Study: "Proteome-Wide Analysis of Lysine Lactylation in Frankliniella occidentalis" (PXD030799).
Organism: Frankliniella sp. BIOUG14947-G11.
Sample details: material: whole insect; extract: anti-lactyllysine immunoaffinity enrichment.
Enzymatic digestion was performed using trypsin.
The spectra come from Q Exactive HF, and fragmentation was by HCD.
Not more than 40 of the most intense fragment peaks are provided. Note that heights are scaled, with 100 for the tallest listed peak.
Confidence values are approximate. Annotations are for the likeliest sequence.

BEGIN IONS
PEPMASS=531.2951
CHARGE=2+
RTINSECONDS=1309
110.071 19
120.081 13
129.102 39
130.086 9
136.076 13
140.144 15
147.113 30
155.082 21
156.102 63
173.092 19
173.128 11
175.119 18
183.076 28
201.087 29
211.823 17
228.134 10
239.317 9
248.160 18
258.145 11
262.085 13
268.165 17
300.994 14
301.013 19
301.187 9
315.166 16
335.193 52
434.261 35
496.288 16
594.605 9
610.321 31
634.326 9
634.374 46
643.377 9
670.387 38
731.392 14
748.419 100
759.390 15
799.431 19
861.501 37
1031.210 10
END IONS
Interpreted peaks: y6 (748.419) | y3 (335.193) | y5 (634.374) | y1-H2O (129.102) | y7 (861.501) | y4 (434.261) | b5-H2O (610.321) | y1 (147.113) | b2 (201.087) | b2-H2O (183.076) | a2 (173.092) | y2 (248.160) | internal NK(lac) (315.166) | y6-NH3 (731.392) | internal IN (228.134) | y1-NH3 (130.086)
ID: EAINK(lac)VSTK (prob. 0.90)
Formula: C45H80N12O17
Precursor error: -0.7 ppm
Matched intensity: 56%
Bonds covered: 7 of 8
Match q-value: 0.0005
Neutral mass: 1060.576 Da
Residues whose order the peaks leave open: E1-A2